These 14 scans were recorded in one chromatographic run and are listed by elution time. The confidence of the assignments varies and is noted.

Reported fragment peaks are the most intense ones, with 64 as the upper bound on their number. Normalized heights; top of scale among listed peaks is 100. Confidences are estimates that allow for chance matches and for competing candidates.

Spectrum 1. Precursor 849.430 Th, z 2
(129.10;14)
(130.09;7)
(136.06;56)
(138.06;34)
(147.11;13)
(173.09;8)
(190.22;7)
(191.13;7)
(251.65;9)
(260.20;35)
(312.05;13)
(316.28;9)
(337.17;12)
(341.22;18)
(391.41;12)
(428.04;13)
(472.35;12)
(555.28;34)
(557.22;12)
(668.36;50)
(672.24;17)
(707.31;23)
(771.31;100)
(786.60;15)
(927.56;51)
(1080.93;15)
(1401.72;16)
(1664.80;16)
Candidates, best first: {"SGM[Oxidation]HQDVPKDDVIIK": "90%"}
Explained peaks:
- 129.10: y1-H2O
- 130.09: y1-NH3
- 147.11: y1
- 260.20: y2
- 472.35: y4
- 555.28: internal PKDDV
- 557.22: b5
- 668.36: internal PKDDVI
- 672.24: b6
- 707.31: b7-CH4SO
- 771.31: b7
- 927.56: y8

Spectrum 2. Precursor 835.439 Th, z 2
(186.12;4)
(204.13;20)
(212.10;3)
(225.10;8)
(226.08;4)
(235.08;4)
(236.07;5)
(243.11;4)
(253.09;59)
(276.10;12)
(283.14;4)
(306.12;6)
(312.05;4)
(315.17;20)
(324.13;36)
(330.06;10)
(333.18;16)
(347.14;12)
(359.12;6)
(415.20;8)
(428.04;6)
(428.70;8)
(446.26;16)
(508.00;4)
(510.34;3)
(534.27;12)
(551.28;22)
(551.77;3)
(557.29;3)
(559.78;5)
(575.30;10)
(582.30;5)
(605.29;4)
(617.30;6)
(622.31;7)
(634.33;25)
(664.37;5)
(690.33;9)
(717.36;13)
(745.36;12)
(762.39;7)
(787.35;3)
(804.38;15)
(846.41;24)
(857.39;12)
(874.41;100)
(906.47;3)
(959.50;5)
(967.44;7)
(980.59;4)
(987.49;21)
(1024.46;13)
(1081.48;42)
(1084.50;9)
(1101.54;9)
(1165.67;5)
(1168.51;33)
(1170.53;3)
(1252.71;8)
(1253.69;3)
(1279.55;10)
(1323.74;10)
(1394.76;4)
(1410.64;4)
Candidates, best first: {"M[Oxidation]QAASGQLQQTHLLK": "90%"}
Explained peaks:
- 212.10: b2-CH4SO
- 276.10: b2
- 283.14: b3-CH4SO
- 347.14: b3
- 510.34: y4
- 762.39: b14²⁺
- 980.59: y8
- 1165.67: y10
- 1252.71: y11
- 1323.74: y12
- 1394.76: y13

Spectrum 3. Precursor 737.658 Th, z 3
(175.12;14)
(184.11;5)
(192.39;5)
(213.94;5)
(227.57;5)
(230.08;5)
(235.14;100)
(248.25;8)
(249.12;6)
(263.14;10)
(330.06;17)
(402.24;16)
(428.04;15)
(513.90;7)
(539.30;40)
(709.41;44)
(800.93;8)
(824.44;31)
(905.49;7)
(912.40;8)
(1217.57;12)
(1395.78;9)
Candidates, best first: {"YVETDNTGDDNYDGLHQVR": "85%", "other": "15%"}
Explained peaks:
- 175.12: y1
- 230.08: internal DN
- 235.14: a2
- 263.14: b2
- 402.24: y3
- 539.30: y4
- 709.41: y6
- 824.44: y7

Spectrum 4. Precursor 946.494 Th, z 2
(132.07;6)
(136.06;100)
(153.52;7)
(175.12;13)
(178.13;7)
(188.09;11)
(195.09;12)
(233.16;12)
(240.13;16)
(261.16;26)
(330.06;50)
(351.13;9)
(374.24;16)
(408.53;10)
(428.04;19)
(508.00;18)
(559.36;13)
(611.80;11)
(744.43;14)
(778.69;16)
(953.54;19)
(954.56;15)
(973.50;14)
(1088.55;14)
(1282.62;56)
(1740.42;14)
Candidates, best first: {"IFIVHGHDNDALQSVAR": "90%"}
Explained peaks:
- 175.12: y1
- 233.16: a2
- 261.16: b2
- 374.24: b3
- 744.43: y7
- 973.50: y9
- 1088.55: y10
- 1282.62: y12

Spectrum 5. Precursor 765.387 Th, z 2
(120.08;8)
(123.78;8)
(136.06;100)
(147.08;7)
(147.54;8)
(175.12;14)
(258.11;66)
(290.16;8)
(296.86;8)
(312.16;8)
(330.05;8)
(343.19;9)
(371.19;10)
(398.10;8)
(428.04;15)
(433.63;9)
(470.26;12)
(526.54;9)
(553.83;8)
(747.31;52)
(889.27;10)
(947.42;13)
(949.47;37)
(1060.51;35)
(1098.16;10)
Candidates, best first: {"AADLVLTVPC[Carbamidomethyl]GEER": "90%"}
Explained peaks:
- 175.12: y1
- 258.11: b3
- 371.19: b4
- 470.26: b5
- 747.31: y6
- 947.42: y8
- 1060.51: y9

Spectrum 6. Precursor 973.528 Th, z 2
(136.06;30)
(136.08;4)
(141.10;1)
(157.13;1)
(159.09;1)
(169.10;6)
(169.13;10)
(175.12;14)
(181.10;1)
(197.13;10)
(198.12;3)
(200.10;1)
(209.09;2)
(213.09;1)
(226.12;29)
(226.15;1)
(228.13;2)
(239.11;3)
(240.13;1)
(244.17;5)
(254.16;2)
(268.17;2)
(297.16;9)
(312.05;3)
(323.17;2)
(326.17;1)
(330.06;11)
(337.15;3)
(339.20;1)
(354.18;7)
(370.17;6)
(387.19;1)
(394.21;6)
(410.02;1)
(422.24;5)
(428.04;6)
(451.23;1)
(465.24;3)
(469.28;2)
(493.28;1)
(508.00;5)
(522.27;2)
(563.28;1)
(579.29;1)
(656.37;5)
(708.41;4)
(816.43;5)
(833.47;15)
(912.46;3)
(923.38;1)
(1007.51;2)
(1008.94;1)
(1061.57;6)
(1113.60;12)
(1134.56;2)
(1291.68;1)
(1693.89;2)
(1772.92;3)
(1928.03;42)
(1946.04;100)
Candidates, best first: {"RPHTLIDASGLEVGLPDR": "90%"}
Explained peaks:
- 175.12: y1
- 254.16: b2
- 370.17: y3-NH3
- 387.19: y3
- 656.37: y6
- 816.43: b7-NH3
- 833.47: b7
- 1113.60: y11
- 1772.92: y17-NH3
- 1946.04: precursor

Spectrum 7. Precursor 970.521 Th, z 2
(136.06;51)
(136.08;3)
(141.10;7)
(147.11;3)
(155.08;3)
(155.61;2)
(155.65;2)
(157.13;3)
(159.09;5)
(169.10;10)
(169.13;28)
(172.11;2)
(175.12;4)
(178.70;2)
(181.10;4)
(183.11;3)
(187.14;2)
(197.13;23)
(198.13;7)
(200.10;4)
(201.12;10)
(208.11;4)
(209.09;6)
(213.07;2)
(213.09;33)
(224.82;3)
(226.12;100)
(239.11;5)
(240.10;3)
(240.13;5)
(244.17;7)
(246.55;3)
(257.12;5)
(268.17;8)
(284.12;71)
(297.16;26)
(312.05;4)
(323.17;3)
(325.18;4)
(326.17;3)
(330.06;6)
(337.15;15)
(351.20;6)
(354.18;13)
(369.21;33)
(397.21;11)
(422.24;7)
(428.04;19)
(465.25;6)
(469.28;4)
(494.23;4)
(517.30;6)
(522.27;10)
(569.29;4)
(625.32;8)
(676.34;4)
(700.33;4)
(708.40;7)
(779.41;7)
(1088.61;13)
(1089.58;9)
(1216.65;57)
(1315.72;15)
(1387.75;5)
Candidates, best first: {"EVPDAIVGAGTVTNVEQLK": "90%"}
Explained peaks:
- 147.11: y1
- 201.12: a2
- 326.17: b3
- 494.23: b5-H2O
- 517.30: y4
- 625.32: b6
- 1088.61: y10
- 1216.65: y12
- 1315.72: y13

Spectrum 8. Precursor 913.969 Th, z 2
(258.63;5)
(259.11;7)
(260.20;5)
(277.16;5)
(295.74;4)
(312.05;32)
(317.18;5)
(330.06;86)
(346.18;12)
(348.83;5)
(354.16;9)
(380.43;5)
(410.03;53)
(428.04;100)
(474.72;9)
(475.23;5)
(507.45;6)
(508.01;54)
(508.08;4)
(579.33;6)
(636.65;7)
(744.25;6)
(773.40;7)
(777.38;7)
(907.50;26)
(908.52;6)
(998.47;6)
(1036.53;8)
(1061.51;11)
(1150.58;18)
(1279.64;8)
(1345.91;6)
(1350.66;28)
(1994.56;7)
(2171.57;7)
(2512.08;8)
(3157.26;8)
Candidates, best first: {"YLSLAENETNITFVGR": "90%"}
Explained peaks:
- 277.16: b2
- 346.18: b3-H2O
- 579.33: y5
- 907.50: y8
- 1036.53: y9
- 1150.58: y10
- 1279.64: y11
- 1350.66: y12

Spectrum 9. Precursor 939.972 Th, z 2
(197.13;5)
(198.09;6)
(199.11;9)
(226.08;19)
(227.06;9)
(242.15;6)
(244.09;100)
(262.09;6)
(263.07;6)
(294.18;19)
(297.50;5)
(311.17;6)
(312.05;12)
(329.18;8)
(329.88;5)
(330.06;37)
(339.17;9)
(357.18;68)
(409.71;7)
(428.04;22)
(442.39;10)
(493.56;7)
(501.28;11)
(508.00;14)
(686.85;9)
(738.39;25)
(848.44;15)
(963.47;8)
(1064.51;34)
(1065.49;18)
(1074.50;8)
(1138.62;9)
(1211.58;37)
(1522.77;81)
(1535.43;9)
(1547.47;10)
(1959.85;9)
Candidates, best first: {"QDIPTLFTDSTEAEAIK": "90%"}
Explained peaks:
- 199.11: internal PT
- 226.08: b2-H2O
- 227.06: b2-NH3
- 244.09: b2
- 329.18: a3
- 339.17: b3-H2O
- 357.18: b3
- 848.44: y8
- 963.47: y9
- 1064.51: y10
- 1211.58: y11
- 1522.77: y14

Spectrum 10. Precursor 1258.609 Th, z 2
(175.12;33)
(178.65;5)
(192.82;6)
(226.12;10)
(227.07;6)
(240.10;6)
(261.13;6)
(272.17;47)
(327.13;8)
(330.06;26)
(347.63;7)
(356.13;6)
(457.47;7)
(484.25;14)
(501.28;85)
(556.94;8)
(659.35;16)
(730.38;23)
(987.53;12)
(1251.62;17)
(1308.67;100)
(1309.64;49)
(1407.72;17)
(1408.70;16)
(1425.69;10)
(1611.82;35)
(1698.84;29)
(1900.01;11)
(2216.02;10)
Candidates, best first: {"GLFDEQQSGFVGTYSGIASAPQTR": "90%"}
Explained peaks:
- 175.12: y1
- 226.12: internal PQ
- 484.25: y4-NH3
- 501.28: y4
- 659.35: y6
- 730.38: y7
- 987.53: y10
- 1251.62: y12
- 1308.67: y13
- 1407.72: y14
- 1611.82: y16
- 1698.84: y17

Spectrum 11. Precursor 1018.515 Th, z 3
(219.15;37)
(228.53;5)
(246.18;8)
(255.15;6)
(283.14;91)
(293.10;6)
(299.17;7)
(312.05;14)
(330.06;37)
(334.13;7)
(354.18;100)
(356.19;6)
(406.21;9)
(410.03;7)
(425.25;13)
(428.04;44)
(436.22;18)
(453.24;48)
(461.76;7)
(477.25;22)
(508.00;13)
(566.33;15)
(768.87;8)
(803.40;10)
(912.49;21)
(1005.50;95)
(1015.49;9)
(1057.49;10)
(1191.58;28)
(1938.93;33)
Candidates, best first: {"FVPGQAVILTGWGVGENHWGGLATEAC[Carbamidomethyl]VK": "60%", "other": "40%"}
Explained peaks:
- 219.15: a2
- 246.18: y2
- 283.14: internal PGQ
- 354.18: y6²⁺
- 356.19: internal GQAV
- 406.21: y3
- 453.24: internal PGQAV
- 477.25: y4
- 566.33: internal PGQAVI
- 1005.50: y10
- 1191.58: y11

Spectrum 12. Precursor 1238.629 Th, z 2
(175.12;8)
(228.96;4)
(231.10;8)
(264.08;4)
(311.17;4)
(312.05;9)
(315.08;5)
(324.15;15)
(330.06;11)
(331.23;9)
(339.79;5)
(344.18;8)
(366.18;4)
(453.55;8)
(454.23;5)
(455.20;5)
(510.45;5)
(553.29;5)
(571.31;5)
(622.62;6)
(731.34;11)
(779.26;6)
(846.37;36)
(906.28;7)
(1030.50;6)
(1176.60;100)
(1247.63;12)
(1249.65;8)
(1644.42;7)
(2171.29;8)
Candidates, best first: {"TELAGVSGC[Carbamidomethyl]AVAIAPPEMYLDLAK": "90%"}
Explained peaks:
- 231.10: b2
- 324.15: internal PPE
- 331.23: y3
- 344.18: b3
- 454.23: b5-H2O
- 455.20: internal PPEM
- 553.29: b6-H2O
- 571.31: b6
- 731.34: internal PPEMYL
- 1176.60: y10
- 1247.63: y11

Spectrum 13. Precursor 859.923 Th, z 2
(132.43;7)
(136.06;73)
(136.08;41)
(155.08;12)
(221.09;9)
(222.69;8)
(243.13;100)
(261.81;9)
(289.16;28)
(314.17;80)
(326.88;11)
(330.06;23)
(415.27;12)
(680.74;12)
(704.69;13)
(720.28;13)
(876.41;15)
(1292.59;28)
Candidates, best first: {"LEAIPGFDIFPDDNR": "90%"}
Explained peaks:
- 155.08: internal PG
- 243.13: b2
- 289.16: y2
- 314.17: b3
- 876.41: y7
- 1292.59: y11

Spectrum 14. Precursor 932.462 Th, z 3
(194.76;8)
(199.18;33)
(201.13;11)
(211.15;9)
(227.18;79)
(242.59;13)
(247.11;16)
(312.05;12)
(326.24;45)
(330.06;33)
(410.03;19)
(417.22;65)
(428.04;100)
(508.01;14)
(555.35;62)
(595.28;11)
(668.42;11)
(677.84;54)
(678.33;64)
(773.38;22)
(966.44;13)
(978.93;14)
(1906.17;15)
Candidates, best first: {"ILVLYYSMYGHIETMAHAVADGANR": "60%", "other": "40%"}
Explained peaks:
- 199.18: a2
- 227.18: b2
- 326.24: b3
- 417.22: y4
- 773.38: y8

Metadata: The digest was prepared with trypsin.